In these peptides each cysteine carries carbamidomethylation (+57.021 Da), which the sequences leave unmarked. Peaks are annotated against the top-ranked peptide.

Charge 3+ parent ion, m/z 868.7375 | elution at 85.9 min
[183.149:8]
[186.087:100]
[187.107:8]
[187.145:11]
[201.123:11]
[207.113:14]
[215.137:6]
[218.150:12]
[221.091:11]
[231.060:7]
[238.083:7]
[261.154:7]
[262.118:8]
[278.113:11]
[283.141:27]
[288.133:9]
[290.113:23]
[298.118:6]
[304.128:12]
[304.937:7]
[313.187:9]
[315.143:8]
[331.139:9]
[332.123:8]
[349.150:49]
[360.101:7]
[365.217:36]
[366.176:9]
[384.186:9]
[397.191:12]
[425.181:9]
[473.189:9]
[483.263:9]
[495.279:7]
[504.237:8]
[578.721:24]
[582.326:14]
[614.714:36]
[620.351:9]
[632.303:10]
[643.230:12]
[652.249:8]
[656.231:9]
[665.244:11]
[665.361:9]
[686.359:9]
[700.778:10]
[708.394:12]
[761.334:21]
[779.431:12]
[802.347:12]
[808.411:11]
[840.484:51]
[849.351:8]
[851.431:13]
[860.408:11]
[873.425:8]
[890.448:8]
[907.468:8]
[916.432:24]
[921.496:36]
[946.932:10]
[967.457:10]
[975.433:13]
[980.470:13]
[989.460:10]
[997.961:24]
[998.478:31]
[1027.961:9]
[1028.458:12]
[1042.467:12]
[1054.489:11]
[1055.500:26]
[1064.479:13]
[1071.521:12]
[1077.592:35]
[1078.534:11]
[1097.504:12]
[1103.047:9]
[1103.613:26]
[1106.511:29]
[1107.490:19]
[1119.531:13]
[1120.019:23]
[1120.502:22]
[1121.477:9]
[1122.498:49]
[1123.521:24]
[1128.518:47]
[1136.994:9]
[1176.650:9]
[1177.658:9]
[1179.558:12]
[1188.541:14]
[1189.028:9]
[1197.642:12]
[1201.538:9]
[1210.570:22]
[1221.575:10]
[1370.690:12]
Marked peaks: y2 +AK 218.15; y3 +F 365.22; y6 +LTE 708.39; y7 +A 779.43; y10 +GLQ 1077.59; y11 +V 1176.65; y17 2+ 916.43; y18 2+ +Y 997.96; y19 2+ +F 1071.52; y21 2+ +GG 1128.52; b2 +NA 186.09; b3 +Y 349.15; y2-NH3 201.12; y8-NH3 890.45; y18-NH3 2+ 989.46; y21-H2O 2+ 1119.53; y21-NH3 2+ 1120.02; y22-NH3 2+ 1201.54; b3-H2O 331.14; b3-NH3 332.12; GGF internal 262.12; YGG internal 278.11; LQA internal 313.19; YGGF internal 425.18; y11 iso1 1177.66
Proposed peptide: NAYGGFYSSQDTVVGLQALTEFAK, carrying a calcium ion in place of two protons (+37.947 Da) at an undetermined site [possible]
Measured neutral mass: 2603.191 Da

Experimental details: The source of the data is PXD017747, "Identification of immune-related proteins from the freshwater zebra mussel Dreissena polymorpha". The specimen is from Dreissena polymorpha. enzyme=trypsin. Measurements were performed with Q Exactive HF as the instrument.